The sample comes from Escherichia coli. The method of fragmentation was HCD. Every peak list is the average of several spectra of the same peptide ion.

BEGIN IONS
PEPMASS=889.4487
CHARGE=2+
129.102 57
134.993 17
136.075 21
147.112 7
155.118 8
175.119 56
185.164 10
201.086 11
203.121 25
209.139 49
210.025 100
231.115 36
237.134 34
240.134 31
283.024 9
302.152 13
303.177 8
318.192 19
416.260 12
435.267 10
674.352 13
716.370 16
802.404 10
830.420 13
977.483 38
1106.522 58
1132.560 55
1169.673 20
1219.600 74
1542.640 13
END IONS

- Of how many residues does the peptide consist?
  It has 15 residues.

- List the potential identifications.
  VMAEKLEFNGQDLQR [99%]

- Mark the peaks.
  1219.600: y10; 1106.522: y9; 175.119: y1; 977.483: y8; 231.115: b2; 203.121: a2; 716.370: y6; 830.420: y7; 674.352: y11^2; 302.152: b3; 416.260: y3; 201.086: internal-AE; 802.404: b14^2; 303.177: y2